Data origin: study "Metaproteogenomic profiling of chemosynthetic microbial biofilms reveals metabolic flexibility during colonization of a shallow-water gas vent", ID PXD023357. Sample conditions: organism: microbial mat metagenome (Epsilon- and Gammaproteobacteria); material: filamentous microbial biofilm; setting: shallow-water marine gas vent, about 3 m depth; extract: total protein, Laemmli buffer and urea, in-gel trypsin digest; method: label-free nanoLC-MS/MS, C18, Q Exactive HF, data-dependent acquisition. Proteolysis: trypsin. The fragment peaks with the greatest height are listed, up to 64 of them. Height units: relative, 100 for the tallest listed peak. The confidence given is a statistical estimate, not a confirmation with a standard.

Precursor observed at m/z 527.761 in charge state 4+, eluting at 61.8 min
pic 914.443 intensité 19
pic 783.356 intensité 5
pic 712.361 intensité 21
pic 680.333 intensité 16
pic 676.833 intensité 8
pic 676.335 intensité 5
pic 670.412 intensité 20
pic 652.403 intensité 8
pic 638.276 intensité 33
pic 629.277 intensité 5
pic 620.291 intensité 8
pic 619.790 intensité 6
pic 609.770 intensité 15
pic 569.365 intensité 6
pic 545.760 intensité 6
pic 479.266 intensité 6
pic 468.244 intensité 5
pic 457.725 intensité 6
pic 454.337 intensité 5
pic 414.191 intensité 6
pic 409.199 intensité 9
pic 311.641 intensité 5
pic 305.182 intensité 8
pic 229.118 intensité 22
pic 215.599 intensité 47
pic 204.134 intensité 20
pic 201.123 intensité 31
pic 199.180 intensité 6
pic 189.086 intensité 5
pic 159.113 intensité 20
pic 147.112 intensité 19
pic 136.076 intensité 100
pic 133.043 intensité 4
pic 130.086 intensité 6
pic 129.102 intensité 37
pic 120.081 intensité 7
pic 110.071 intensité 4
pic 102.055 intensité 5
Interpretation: KIIVDTYGGSC[Carbamidomethyl]PHGGGAFSGK
Confidence: confident
Modified residues: carbamidomethylation on C11; Molecular formula: C92H142N26O29S; Monoisotopic mass: 2107.0157 Da; Cleavages seen: 10 of 20; Residues whose order the peaks leave open: K1-V4, G9-C11, G14-S19
Assignments:
pic 914.443 intensité 19 [y10]
pic 783.356 intensité 5 [n/a]
pic 712.361 intensité 21 [n/a]
pic 680.333 intensité 16 [y8]
pic 676.833 intensité 8 [n/a]
pic 676.335 intensité 5 [n/a]
pic 670.412 intensité 20 [b6]
pic 652.403 intensité 8 [b6-18]
pic 638.276 intensité 33 [y14(2+)]
pic 629.277 intensité 5 [y14-18(2+)]
pic 620.291 intensité 8 [n/a]
pic 619.790 intensité 6 [n/a]
pic 609.770 intensité 15 [y13(2+)]
pic 569.365 intensité 6 [b5]
pic 545.760 intensité 6 [n/a]
pic 479.266 intensité 6 [n/a]
pic 468.244 intensité 5 [n/a]
pic 457.725 intensité 6 [y10(2+)]
pic 454.337 intensité 5 [b4]
pic 414.191 intensité 6 [n/a]
pic 409.199 intensité 9 [y9(2+)]
pic 311.641 intensité 5 [n/a]
pic 305.182 intensité 8 [n/a]
pic 229.118 intensité 22 [n/a]
pic 215.599 intensité 47 [n/a]
pic 204.134 intensité 20 [y2]
pic 201.123 intensité 31 [n/a]
pic 199.180 intensité 6 [n/a]
pic 189.086 intensité 5 [n/a]
pic 159.113 intensité 20 [n/a]
pic 147.112 intensité 19 [y1]
pic 136.076 intensité 100 [immonium Y]
pic 133.043 intensité 4 [immonium C(cam)]
pic 130.086 intensité 6 [y1-17]
pic 129.102 intensité 37 [y1-18]
pic 120.081 intensité 7 [immonium F]
pic 110.071 intensité 4 [immonium H]
pic 102.055 intensité 5 [n/a]